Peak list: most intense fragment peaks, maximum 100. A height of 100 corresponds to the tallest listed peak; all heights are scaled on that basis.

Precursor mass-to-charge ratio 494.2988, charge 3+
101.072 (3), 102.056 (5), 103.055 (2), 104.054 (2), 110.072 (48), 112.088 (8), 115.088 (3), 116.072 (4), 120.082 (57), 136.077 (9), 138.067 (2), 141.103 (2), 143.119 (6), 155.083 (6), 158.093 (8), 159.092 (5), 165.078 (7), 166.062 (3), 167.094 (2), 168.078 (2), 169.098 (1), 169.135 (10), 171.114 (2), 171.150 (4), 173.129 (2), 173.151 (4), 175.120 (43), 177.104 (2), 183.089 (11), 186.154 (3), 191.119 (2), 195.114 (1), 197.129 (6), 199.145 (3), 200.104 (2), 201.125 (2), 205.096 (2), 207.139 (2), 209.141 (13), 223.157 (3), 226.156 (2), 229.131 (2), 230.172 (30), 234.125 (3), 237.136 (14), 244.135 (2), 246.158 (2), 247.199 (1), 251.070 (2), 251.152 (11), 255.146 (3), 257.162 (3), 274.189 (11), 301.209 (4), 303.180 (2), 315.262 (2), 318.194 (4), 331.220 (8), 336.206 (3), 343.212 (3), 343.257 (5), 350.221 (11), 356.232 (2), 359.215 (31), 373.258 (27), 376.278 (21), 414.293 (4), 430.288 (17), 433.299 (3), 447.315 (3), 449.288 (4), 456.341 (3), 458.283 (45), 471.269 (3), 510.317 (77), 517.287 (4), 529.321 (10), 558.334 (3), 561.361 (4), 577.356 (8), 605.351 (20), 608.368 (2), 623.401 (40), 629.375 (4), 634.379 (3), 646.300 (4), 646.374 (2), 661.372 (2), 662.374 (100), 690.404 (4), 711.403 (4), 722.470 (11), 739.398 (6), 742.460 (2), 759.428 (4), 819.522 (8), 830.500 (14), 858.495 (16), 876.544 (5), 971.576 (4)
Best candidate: (tmt)-EVFGPVLHVVR
Reliability: high, 99%
Modifications: a TMT 6/10/11-plex tag on the N-terminus
Calculated mass: 1479.8765 Da
Precursor mass error: -1.3 ppm
Matched intensity: 78%
Backbone bonds with an ion: 10 of 10
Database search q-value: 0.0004
From protein: Bifunctional protein PutA (putA, Q0K5N3)
Protein positions: 1020-1030
Species: Cupriavidus necator
Measured neutral mass: 1479.875 Da
Order not fixed by the main ion series: none
Ion assignments:
102.056 → immonium E
110.072 → immonium H
112.088 → immonium R-NH3
120.082 → immonium F
155.083 → internal-GP
158.093 → y1-NH3
169.135 → internal-PV-CO
171.150 → internal-VV-CO
175.120 → y1
197.129 → internal-PV
199.145 → internal-VV
209.141 → internal-HV-CO
223.157 → internal-LH-CO
230.172 → whole tag
237.136 → internal-HV
251.152 → internal-LH
257.162 → y2-NH3
274.189 → y2
331.220 → a1
336.206 → internal-HVV
350.221 → internal-VLH
356.232 → y3-NH3
359.215 → b1
373.258 → y3
430.288 → a2
449.288 → internal-VLHV
458.283 → b2
510.317 → y4
577.356 → a3
605.351 → b3
623.401 → y5
634.379 → a4
662.374 → b4
722.470 → y6
759.428 → b5
819.522 → y7
830.500 → a6
858.495 → b6
876.544 → y8
971.576 → b7

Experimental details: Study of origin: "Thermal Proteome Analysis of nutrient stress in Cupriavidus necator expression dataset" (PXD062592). Taxonomy: Cupriavidus necator H16. Recorded for this sample: strain: H16; material: cells. Proteins were subjected to digestion with trypsin. Note that the instrument was Q Exactive. The peak lists were processed by MaxQuant, which moves fragments of known charge to their 1+ m/z.